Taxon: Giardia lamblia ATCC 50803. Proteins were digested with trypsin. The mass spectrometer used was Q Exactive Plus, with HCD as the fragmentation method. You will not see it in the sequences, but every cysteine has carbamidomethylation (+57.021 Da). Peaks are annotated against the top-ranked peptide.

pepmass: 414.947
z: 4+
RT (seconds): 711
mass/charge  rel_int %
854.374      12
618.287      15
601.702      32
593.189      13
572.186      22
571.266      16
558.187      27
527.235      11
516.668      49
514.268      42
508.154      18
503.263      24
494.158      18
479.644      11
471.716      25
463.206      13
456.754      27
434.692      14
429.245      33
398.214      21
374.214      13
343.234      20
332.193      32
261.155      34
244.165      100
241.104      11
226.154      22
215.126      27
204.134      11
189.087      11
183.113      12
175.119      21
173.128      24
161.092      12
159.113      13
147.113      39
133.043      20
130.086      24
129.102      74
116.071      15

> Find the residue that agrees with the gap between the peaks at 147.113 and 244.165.
The residue mass of proline (P) is 97.053, which matches the gap of 97.052.

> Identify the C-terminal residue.
The residue is lysine (K).

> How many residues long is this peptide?
Length: 15 residues.

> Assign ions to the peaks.
147.113: y1 +K; 244.165: y2 +P; 343.234: y3 +V; 503.263: y4 +C; 189.087: b2 +ST; 434.692: b8^2; 463.206: b9^2 +G; 527.235: b10^2 +Q; 129.102: y1-H2O; 130.086: y1-NH3; 226.154: y2-H2O; 161.092: a2; 133.043: imm(C(cam))

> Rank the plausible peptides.
STHKPSDN(+0.98)GQTCVPK
ID confidence: 90%
Also possible: none

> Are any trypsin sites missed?
No missed sites.

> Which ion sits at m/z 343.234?
m/z 343.234: y3, the last 3 residues (VPK), charge 1+.

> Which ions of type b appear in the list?
b2, b8, b9 and b10.

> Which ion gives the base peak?
Ion y2 is the peak at m/z 244.165: the last 2 residues (PK), charge 1+.